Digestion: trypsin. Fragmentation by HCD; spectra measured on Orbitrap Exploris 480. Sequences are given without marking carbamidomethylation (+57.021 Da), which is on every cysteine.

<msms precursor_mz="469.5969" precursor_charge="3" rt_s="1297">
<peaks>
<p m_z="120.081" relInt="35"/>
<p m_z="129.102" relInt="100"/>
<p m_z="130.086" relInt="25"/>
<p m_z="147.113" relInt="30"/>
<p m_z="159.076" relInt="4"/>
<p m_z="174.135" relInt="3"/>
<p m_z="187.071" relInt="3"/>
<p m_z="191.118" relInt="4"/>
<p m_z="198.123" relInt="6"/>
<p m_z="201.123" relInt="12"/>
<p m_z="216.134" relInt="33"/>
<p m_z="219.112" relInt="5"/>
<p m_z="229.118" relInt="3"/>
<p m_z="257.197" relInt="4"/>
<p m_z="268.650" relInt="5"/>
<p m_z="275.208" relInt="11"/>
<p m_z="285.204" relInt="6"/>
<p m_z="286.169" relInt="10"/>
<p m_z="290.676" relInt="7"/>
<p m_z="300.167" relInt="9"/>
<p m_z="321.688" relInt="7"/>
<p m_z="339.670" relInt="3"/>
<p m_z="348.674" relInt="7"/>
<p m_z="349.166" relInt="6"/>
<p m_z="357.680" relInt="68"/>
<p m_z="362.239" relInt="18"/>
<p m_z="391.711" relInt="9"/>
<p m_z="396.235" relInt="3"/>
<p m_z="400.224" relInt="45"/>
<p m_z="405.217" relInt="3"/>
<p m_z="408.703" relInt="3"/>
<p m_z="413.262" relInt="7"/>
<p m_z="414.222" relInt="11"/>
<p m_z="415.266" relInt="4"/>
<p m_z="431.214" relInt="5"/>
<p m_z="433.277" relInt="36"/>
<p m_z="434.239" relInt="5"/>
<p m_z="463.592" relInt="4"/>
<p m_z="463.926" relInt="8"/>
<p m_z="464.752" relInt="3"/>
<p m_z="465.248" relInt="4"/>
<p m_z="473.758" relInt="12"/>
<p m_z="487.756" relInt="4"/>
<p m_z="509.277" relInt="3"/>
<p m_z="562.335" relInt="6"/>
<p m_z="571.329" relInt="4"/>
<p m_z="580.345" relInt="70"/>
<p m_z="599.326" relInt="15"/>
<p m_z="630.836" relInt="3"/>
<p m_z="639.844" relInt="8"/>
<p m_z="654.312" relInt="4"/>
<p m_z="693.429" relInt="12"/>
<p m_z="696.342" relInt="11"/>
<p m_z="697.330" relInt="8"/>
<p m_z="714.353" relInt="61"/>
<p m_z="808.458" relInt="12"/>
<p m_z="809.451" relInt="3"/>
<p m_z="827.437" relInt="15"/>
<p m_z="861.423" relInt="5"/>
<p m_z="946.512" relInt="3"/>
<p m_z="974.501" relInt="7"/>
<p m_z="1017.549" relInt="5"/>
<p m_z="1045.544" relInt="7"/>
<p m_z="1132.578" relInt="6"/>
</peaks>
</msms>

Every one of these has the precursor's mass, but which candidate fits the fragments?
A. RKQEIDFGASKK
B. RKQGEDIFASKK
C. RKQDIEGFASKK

Answer: B, RKQGEDIFASKK. Matched b and y ions: 11 for A, 21 for B and 15 for C.

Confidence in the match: 0.99
Annotated peaks: [(147.11, "y1 +K"), (275.21, "y2 +K"), (362.24, "y3 +S"), (433.28, "y4 +A"), (580.35, "y5 +F"), (290.68, "y5(2+)"), (693.43, "y6 +I"), (808.46, "y7 +D"), (285.20, "b2 +RK"), (413.26, "b3 +Q"), (599.33, "b5 +GE"), (300.17, "b5(2+)"), (714.35, "b6 +D"), (357.68, "b6(2+)"), (827.44, "b7 +I"), (414.22, "b7(2+)"), (974.50, "b8 +F"), (487.76, "b8(2+)"), (1045.54, "b9 +A"), (1132.58, "b10 +S"), (630.84, "b11(2+) +K"), (129.10, "y1-18"), (130.09, "y1-17"), (257.20, "y2-18"), (415.27, "y4-18"), (562.34, "y5-18"), (396.24, "b3-17"), (696.34, "b6-18"), (697.33, "b6-17"), (348.67, "b6-18(2+)"), (349.17, "b6-17(2+)"), (405.22, "b7-18(2+)"), (571.33, "a5"), (946.51, "a8"), (1017.55, "a9"), (463.59, "precursor-18(3+)"), (463.93, "precursor-17(3+)"), (159.08, "int. AS"), (187.07, "int. GE"), (191.12, "int. FA-28"), (198.12, "int. SK-18"), (201.12, "int. DI-28"), (216.13, "int. SK"), (219.11, "int. FA"), (229.12, "int. DI"), (434.24, "int. FASK"), (120.08, "imm. F")]